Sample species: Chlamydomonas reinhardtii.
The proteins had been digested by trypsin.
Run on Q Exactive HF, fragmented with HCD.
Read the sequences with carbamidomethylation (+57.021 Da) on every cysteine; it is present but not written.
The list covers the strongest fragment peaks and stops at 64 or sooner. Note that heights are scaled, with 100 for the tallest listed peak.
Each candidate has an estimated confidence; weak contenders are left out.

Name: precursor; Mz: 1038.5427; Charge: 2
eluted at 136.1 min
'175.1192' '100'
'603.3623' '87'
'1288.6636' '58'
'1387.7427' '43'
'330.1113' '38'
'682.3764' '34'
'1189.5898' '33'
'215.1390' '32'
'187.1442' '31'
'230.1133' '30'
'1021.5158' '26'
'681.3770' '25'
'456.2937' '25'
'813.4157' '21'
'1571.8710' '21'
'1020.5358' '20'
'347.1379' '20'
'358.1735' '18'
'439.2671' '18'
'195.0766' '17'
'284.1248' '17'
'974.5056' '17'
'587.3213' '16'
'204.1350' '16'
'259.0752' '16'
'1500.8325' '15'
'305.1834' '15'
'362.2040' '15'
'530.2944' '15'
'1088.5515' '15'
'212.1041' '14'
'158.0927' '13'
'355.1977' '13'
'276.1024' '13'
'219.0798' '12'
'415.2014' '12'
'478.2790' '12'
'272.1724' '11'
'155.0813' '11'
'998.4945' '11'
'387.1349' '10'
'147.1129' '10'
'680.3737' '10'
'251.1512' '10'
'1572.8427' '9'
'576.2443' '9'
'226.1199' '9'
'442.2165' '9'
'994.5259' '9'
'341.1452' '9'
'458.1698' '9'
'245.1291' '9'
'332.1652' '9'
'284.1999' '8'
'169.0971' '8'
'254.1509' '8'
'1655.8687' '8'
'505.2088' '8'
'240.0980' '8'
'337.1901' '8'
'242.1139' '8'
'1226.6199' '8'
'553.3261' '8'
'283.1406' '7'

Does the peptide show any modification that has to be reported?
Yes. Modification(s): oxidation on M4.

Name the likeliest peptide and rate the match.
TQQM(+15.99)ALVVTNAANDFPALR
How sure: 0.99

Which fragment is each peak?
y1-17 = 158.0927 | PA internal = 169.0971 | y1 = 175.1192 | b2-18 = 212.1041 | M(+15.99)A internal = 219.0798 | b2 = 230.1133 | FP internal = 245.1291 | QM(+15.99) internal = 276.1024 | ALV internal = 284.1999 | M(+15.99)AL internal = 332.1652 | b3-17 = 341.1452 | QM(+15.99)A internal = 347.1379 | b3 = 358.1735 | y4-17 = 439.2671 | y4 = 456.2937 | b4 = 505.2088 | b5 = 576.2443 | y5 = 603.3623 | y9 = 974.5056 | y10 = 1088.5515 | y11 = 1189.5898 | b12-18 = 1226.6199 | y12 = 1288.6636 | y13 = 1387.7427 | y14 = 1500.8325 | y15 = 1571.8710

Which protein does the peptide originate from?
Mastigoneme-like protein (Q8LRM7), residues 1504 to 1522 (other genes whose proteins hold it: 1).

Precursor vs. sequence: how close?
The m/z should be 1038.5308 in theory, so the error is +11.5 ppm.

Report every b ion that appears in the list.
b2, b3, b4 and b5.